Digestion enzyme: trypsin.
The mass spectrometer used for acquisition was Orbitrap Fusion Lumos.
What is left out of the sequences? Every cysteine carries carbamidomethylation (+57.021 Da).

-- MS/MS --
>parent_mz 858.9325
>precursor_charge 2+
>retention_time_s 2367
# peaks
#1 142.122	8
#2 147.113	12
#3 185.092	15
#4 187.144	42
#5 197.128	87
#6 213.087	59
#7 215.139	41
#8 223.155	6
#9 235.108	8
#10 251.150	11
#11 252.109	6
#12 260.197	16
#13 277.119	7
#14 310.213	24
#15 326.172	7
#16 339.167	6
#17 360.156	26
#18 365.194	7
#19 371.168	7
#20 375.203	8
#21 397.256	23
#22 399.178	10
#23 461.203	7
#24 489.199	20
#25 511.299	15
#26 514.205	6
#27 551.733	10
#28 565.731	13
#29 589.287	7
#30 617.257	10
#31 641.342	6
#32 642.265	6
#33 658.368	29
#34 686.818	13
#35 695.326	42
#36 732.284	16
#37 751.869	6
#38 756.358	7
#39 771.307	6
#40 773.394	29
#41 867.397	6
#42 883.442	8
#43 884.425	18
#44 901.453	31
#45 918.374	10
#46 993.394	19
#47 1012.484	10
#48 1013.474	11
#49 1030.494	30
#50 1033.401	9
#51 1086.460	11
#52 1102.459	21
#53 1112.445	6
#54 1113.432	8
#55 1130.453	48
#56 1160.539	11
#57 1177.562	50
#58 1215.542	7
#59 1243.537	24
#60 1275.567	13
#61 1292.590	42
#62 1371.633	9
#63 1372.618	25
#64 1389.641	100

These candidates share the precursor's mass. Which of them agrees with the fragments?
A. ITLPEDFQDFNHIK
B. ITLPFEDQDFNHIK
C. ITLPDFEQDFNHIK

Answer C: ITLPDFEQDFNHIK. Matched b and y ions by option: 12 for A, 12 for B and 15 for C.

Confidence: high, 99%
Assigned peaks: 147.113 [y1] | 185.092 [int PD-28] | 187.144 [a2] | 197.128 [b2-18] | 213.087 [int PD] | 215.139 [b2] | 223.155 [int HI-28] | 251.150 [int HI] | 252.109 [int NH] | 260.197 [y2] | 277.119 [int FE] | 310.213 [b3-18] | 326.172 [int LPD] | 360.156 [int PDF] | 365.194 [int NHI] | 397.256 [y3] | 399.178 [int FNH] | 489.199 [int PDFE] | 511.299 [y4] | 514.205 [int DFNH] | 589.287 [y9^2] | 617.257 [int PDFEQ] | 641.342 [y5-17] | 658.368 [y5] | 686.818 [y11-17^2] | 695.326 [y11^2] | 732.284 [int PDFEQD] | 751.869 [y12^2] | 773.394 [y6] | 883.442 [y7-18] | 884.425 [y7-17] | 901.453 [y7] | 1012.484 [y8-18] | 1013.474 [y8-17] | 1030.494 [y8] | 1160.539 [y9-17] | 1177.562 [y9] | 1275.567 [y10-17] | 1292.590 [y10] | 1371.633 [y11-18] | 1372.618 [y11-17] | 1389.641 [y11]